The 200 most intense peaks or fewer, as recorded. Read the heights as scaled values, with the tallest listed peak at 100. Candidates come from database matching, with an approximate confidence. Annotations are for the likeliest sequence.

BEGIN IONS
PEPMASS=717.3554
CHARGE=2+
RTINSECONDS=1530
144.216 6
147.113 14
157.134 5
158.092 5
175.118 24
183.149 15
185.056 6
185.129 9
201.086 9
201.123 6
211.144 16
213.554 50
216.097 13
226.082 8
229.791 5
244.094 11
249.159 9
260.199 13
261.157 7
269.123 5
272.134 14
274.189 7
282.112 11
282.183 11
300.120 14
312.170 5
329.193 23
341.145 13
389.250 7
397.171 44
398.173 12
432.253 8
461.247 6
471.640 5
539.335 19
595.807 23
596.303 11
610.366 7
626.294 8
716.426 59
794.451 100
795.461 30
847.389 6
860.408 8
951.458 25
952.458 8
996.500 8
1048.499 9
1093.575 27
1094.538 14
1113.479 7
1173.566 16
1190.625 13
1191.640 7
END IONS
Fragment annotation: 175.118 -> y1; 329.193 -> y3; 539.335 -> y5; 610.366 -> y6; 794.451 -> y8; 996.500 -> y10; 1093.575 -> y11; 1190.625 -> y12; 595.807 -> y12++; 244.094 -> b2; 341.145 -> b3; 158.092 -> y1-NH3; 312.170 -> y3-NH3; 1173.566 -> y12-NH3; 226.082 -> b2-H2O; 216.097 -> a2; 183.149 -> internal PI-CO; 211.144 -> internal PI; 282.183 -> internal API; 300.120 -> internal PSD; 397.171 -> internal PPSD; 398.173 -> internal PPSD isotope; 596.303 -> y12++ isotope; 795.461 -> y8 isotope
Possible identities: {"NEPPSDPSAPIPGR": "99%"}
Modified residues: none
Elemental formula: C61H96N18O22
Calculated monoisotopic mass: 1432.6947 Da
Mass error: +1.1 ppm
Intensity explained: 57%
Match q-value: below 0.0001
Precursor neutral mass: 1432.696 Da
Residues the ladder does not order: N1-E2, S5-D6, P7-S8, P10-I11, P12-G13

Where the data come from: The specimen is from Mycobacterium tuberculosis. Conditions of this sample: material: cells; medium: Middlebrook 7H9 with OADC; extract: whole-cell lysate, in-gel trypsin digest. The digesting enzyme was trypsin. The mass spectrometer was Q Exactive.